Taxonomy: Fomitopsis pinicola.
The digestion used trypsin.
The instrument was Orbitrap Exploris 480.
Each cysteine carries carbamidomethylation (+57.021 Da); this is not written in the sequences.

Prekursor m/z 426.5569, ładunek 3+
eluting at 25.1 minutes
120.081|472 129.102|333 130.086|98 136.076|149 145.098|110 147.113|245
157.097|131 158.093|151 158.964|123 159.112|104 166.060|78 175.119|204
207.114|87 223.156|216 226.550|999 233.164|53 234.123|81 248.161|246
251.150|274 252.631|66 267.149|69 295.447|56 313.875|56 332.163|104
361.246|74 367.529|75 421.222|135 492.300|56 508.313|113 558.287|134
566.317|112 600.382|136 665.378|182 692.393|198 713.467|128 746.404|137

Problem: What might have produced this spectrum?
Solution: IHTSM[Oxidation]PSFITK
Confidence: 99%

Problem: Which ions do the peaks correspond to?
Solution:
120.081,immonium F
129.102,y1-H2O
130.086,y1-NH3
147.113,y1
223.156,a2
248.161,y2
251.150,b2
332.163,int. PSF
361.246,y3
421.222,b4-H2O
508.313,y4
692.393,y6

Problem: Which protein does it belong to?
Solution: FAD/NAD-binding domain-containing protein (FOMPIDRAFT_161661, S8FBB3, Fomitopsis schrenkii), residues 439 to 449.

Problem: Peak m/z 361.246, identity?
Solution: Identity of m/z 361.246: y3 - the last 3 residues (ITK), charge 1+.

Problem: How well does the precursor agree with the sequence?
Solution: Calculated m/z 426.5568 implies an error of +0.2 ppm.

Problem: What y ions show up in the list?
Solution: y1, y2, y3, y4 and y6.